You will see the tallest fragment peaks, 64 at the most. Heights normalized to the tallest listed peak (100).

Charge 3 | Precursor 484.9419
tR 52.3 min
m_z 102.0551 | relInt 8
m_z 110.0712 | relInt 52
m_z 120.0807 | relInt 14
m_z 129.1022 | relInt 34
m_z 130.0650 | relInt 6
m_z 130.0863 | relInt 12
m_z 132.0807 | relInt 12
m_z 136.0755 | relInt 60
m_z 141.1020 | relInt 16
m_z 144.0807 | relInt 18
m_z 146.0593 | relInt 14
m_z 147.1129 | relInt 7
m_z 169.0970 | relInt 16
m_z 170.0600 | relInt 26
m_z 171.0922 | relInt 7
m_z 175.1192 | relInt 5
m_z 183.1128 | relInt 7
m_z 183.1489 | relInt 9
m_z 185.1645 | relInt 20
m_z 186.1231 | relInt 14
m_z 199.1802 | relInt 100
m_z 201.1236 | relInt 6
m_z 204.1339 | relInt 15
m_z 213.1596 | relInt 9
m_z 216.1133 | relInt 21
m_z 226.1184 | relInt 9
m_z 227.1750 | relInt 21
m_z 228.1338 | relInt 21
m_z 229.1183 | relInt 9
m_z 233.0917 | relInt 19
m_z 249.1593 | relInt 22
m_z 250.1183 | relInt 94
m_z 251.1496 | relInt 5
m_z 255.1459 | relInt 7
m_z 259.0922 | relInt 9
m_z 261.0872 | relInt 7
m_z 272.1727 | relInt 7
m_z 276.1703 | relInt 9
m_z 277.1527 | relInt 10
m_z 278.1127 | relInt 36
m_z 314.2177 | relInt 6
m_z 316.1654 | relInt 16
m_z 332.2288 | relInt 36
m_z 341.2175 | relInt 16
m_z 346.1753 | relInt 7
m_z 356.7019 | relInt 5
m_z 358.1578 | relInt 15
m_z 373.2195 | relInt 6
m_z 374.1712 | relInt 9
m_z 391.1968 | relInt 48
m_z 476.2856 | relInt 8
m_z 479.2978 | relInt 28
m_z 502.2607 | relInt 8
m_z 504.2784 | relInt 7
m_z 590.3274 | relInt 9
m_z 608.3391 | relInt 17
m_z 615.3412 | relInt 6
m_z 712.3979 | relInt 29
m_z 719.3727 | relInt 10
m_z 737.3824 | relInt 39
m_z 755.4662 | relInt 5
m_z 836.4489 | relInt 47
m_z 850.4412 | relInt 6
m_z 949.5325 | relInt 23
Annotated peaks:
y1: 147.1129
y2: 332.2288
y3: 479.2978
y4: 608.3391
y5: 737.3824
y6: 836.4489
y7: 949.5325
b2: 227.1750
b3: 341.2175
b4: 504.2784
y1-H2O: 129.1022
y1-NH3: 130.0863
y2-H2O: 314.2177
y4-H2O: 590.3274
y5-H2O: 719.3727
a2: 199.1802
a4: 476.2856
int. VEE: 358.1578
int. INY: 391.1968
Imm-E: 102.0551
Imm-F: 120.0807
Imm-Y: 136.0755
Suggested sequence: LINYLVEEFK[+57.0215]K (confidence 70%); else something unlisted (confidence 30%)

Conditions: Source species: Escherichia coli. Proteins were subjected to digestion with trypsin. Recorded with HCD fragmentation (instrument: Q Exactive).